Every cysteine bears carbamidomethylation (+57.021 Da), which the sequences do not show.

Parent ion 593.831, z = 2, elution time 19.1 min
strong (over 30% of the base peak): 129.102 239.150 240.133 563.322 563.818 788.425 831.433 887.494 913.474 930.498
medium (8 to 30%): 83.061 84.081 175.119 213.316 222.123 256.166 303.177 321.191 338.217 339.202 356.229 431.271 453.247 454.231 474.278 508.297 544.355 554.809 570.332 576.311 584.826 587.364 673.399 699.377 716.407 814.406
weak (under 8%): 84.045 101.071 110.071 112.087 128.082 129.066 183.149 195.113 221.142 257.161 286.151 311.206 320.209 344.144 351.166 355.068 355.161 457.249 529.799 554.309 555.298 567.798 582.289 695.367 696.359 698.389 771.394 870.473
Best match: QKVDELK(+43.01)QR - highly likely
Mods: carbamylation on K7; Elemental formula: C49H87N17O17; Calculated mass: 1185.6466 Da; Matched intensity: 49%; Backbone bonds with an ion: 8 of 8; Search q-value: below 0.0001; Protein match: Superoxide dismutase copper/zinc binding domain-containing protein (DPMN_117744, A0A9D4JL19); Protein positions: 54-62; Protein's organism: Dreissena polymorpha
Peak assignments: 239.150 -> b_2-H2O | 240.133 -> b_2-NH3 | 930.498 -> y_7 | 831.433 -> y_6 | 913.474 -> y_7-NH3 | 339.202 -> b_3-NH3 | 814.406 -> y_6-NH3 | 175.119 -> y_1 | 584.826 -> p-H2O++ | 716.407 -> y_5 | 303.177 -> y_2 | 84.081 -> imm. K-NH3 | 587.364 -> y_4 | 699.377 -> y_5-NH3 | 356.229 -> b_3 | 474.278 -> y_3 | 454.231 -> b_4-NH3 | 453.247 -> b_4-H2O | 338.217 -> b_3-H2O | 570.332 -> y_4-NH3 | 457.249 -> y_3-NH3 | 84.045 -> imm. E-H2O | 286.151 -> y_2-NH3 | 529.799 -> y_8++ | 257.161 -> b_2 | 112.087 -> imm. R-NH3 | 696.359 -> b_6-NH3 | 101.071 -> a_1 | 582.289 -> b_5-H2O | 344.144 -> internal-VDE | 695.367 -> b_6-H2O | 698.389 -> y_5-H2O

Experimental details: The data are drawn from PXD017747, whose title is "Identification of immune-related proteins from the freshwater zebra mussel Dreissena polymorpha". Derived from Dreissena polymorpha. Enzyme used for proteolysis: trypsin. The spectra were recorded on Q Exactive HF.